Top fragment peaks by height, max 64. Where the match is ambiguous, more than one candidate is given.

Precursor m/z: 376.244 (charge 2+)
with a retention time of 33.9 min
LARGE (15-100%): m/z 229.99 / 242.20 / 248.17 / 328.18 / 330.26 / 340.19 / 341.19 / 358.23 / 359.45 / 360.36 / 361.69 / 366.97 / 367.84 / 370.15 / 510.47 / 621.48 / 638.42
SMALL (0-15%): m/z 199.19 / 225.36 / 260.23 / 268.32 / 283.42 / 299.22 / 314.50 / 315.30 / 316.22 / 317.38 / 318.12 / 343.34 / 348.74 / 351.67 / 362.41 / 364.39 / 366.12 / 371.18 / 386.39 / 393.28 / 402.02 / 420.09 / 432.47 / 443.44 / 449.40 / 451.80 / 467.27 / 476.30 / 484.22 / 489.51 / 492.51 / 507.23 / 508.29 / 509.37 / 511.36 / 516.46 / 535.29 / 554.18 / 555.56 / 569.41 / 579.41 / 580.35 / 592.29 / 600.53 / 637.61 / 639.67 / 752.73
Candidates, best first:
1. AIGLEIK[Label:13C(6)15N(2)] (40%)
Measured neutral mass: 750.473 Da
Matched peaks:
* 510.47 = y4
* 366.97 = precursor-H2O²⁺
* 242.20 = b3
* 511.36 = y4 M+1
* 268.32 = y2
* 484.22 = b5
* 579.41 = b6-H2O

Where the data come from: The sample was sourced from Mus musculus. RNA pull-down to identify proteins binding the lncRNA Pax6os1 in the mouse insulinoma beta cell line MIN6. In vitro transcribed aptamer-tagged Pax6os1 or a control Slc16a1 3' UTR RNA was incubated with heavy or light SILAC-labelled MIN6 lysates respectively, and the eluates were mixed and analysed in two replicate sets. Sample conditions: strain: MIN6; material: cell lysate; treatment: RNA pull-down; bait: Pax6os1 (heavy) mixed with Slc16a1 3' UTR control (light). The protease used was trypsin. Acquisition details: instrument Orbitrap Fusion, fragmentation CID. Expect fragment mass errors of up to 0.5 m/z.